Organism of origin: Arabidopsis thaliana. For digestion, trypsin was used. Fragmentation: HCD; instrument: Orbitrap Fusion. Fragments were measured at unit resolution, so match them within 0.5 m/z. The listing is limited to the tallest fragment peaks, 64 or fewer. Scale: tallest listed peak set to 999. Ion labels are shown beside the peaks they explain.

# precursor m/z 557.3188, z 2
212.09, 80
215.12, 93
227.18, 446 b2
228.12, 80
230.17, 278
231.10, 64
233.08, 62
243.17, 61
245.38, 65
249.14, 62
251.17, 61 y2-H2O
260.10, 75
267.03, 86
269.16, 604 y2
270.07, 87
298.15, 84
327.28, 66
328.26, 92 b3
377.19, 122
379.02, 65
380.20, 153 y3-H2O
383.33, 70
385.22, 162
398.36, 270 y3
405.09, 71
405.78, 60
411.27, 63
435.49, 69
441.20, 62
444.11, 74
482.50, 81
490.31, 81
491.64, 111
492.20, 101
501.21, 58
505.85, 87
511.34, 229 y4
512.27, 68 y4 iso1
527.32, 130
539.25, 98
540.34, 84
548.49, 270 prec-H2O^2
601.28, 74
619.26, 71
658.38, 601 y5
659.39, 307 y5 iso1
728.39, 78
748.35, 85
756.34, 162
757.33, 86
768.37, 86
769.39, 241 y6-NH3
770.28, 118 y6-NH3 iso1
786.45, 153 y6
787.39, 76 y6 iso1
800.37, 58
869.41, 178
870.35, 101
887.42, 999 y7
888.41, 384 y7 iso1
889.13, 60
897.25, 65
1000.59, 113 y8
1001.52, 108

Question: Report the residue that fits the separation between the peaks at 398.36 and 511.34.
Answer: That is a gap of 112.98, so it matches leucine or isoleucine (L/I) (residue mass 113.08).

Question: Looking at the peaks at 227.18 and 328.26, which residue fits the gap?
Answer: A difference of 101.08 is observed; it matches threonine (T), residue mass 101.05.

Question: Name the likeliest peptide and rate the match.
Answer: LLTQFLEHL
Estimated probability: 99%
Runners-up: -

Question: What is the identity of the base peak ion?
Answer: m/z 887.42 corresponds to y7, i.e. the last 7 residues (TQFLEHL), charge 1+.